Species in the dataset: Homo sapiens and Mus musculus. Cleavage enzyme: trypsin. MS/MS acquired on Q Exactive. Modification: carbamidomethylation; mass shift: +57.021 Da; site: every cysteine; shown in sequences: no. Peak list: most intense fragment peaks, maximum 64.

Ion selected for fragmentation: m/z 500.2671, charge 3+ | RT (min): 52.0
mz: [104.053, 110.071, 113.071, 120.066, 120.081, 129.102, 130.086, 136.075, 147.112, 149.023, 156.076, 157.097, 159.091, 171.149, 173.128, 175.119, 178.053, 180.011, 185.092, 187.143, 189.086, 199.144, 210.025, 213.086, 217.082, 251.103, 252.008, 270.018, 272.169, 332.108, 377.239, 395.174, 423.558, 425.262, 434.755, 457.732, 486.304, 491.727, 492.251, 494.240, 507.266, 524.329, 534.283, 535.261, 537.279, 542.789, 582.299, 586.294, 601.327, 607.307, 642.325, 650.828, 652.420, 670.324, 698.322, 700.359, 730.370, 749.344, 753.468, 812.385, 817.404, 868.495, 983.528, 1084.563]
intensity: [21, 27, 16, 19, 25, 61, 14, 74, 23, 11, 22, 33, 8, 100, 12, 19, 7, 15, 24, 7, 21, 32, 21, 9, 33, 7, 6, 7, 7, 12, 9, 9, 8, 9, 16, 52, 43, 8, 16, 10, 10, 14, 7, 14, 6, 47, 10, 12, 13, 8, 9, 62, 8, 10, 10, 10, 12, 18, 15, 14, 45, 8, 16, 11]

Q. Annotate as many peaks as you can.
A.
ion	m/z
a2	171.149
y11^2	650.828
y9^2	542.789
b2	199.144
immonium H	110.071
y1	156.076
y7^2	434.755
y8	983.528
y6	753.468
y4	524.329
TN[Deamidated]D internal	332.108
y9	1084.563
y12^2	700.359
y3	425.262
y6^2	377.239
y7	868.495
y5	652.420
y10^2	607.307
y9-NH3^2	534.283

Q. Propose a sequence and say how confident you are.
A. VVSETN[Deamidated]DTKVLRH - 99%

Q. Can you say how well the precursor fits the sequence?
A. The deviation from the calculated m/z of 500.2669 is +0.5 ppm.

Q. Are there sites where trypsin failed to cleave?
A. Number missed: 2, directly after K9 and R12.

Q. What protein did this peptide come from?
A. Keratin, type I cytoskeletal 18 (KRT18, P05783, Homo sapiens), residues 418 to 430.